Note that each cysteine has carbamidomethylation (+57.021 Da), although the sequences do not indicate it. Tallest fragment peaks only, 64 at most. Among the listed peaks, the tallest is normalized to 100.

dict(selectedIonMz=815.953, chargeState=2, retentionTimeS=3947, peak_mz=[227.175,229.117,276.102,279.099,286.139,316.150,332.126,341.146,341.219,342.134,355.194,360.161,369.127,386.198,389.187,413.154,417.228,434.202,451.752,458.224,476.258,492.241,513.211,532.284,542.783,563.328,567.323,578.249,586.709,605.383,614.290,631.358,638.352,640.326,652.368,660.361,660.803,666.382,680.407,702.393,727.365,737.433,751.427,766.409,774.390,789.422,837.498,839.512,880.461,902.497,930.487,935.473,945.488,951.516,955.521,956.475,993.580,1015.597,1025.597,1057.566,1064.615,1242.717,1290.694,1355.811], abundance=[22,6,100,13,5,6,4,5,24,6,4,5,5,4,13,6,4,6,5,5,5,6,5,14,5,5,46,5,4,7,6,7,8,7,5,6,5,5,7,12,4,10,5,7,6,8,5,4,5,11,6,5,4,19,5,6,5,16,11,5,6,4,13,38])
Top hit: LLNPELAIQHILPC - outside chance; alternatively ILNPEIAIQHILPC - outside chance; alternatively ILNPELAIQHILPC - outside chance
Identified fragments, taking the likeliest candidate:
y2 +PC 276.102
y3 +L 389.187
y7 880.461
y8 +A 951.516
y8++ 476.258
y11 +PEL 1290.694
b2 +LL 227.175
b3 +N 341.219
b5 +PE 567.323
b6 +L 680.407
b7 +A 751.427
b11 1242.717
b12 +L 1355.811
internal NPE 341.146
internal PELAIQ 652.368

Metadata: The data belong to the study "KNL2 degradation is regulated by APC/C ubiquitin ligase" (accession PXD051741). The sample was obtained from Arabidopsis thaliana. Recorded for this sample: extract: IgG bead affinity purification, in-gel tryptic digest. Proteolysis was carried out with trypsin. Note that the instrument was maXis.